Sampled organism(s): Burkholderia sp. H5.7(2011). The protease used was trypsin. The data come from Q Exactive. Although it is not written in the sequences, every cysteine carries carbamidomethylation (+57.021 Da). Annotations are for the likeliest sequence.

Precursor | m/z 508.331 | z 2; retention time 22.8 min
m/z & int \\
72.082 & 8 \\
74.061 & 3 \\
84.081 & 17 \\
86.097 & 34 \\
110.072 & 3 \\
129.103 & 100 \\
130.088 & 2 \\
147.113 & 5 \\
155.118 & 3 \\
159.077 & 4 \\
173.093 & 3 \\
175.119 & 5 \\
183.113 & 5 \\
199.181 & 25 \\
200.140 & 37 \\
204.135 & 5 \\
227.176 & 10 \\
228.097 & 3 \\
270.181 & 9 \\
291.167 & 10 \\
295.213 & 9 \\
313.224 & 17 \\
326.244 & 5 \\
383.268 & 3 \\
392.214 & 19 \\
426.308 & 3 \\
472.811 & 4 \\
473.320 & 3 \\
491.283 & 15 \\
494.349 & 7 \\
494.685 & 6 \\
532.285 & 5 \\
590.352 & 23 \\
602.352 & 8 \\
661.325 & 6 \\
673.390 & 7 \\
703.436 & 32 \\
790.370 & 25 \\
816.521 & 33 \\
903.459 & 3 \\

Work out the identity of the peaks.
y1 147.113
y2 204.135
y3 291.167
y4 392.214
y5 491.283
y6 590.352
y7 703.436
y8 816.521
y9 2+ 472.811
b2 200.140
b3 313.224
b4 426.308
y1-H2O 129.103
y1-NH3 130.088
b2-NH3 183.113
b3-H2O 295.213
int II-CO 199.181
int II 227.176
int IIV 326.244
Imm-V 72.082
Imm-T 74.061
Imm-K-NH3 84.081
Imm-L/I 86.097

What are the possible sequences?
#1 AKIIVVTSGK	confident